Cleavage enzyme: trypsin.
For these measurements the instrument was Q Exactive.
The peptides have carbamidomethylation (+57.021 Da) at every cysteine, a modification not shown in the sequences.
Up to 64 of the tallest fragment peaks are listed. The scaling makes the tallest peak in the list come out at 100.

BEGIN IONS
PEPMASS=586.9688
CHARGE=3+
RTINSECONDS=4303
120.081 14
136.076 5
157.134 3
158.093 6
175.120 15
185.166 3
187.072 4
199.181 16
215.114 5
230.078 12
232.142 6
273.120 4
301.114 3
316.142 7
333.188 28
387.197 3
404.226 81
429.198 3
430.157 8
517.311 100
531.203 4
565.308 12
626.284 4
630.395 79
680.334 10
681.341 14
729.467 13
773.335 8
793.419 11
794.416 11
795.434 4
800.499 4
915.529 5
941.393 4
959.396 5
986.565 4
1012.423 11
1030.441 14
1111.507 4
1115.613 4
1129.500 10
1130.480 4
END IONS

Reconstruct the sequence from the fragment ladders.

Precursor m/z = 586.9688, charge = 3+, neutral mass = 1757.885 Da.

y ladder as read from the C-terminus, with water plus a proton (19.018) as the base:
y1 175.120: +156.102 = R
y2 232.142: +57.022 = G
y3 333.188: +101.046 = T
y4 404.226: +71.038 = A
y5 517.311: +113.085 = L/I
y6 630.395: +113.084 = L/I
y7 729.467: +99.072 = V
y8 800.499: +71.032 = A
y9 915.529: +115.030 = D
y10 986.565: +71.036 = A
y11 1115.613: +129.048 = E
Step from the final y ion to the whole peptide (MH+): 643.28 = an open gap

Take a proton (1.007) as the start and read the b series from the N-terminus:
b? 230.078: +229.071 = a gap that fits D + N (order open)
b? 301.114: +71.036 = A
b? 430.157: +129.043 = E
b? 531.203: +101.046 = T
b? 773.335: +242.132 = a gap that fits E + L/I, or K + N (order open)
b? 959.396: +186.061 = a gap that fits W, or A + D, or E + G (order open)
b? 1030.441: +71.045 = A
b? 1129.500: +99.059 = V

b 531.203 plus y 1115.613 differs from the neutral mass plus two protons by 113.08 = L/I

What the steps support is [gap 229.071]AETLEADAVLLATGR; they leave the rest open. Leu and Ile weigh the same, so both are written L.

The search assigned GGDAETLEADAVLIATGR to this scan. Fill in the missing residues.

- GGD: calculated 229.070, observed 229.071
Total: 1757.880 Da calculated, 1757.885 Da from the precursor.

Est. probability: 99%
Peaks accounted for: 158.093 y1-NH3, 175.120 y1, 187.072 internal DA, 215.114 y2-NH3, 230.078 b3, 232.142 y2, 273.120 a4, 301.114 b4, 333.188 y3, 387.197 y4-NH3, 404.226 y4, 429.198 internal LEAD, 430.157 b5, 517.311 y5, 531.203 b6, 626.284 b7-H2O, 630.395 y6, 729.467 y7, 773.335 b8, 800.499 y8, 915.529 y9, 941.393 b10-H2O, 959.396 b10, 986.565 y10, 1012.423 b11-H2O, 1030.441 b11, 1111.507 b12-H2O, 1115.613 y11, 1129.500 b12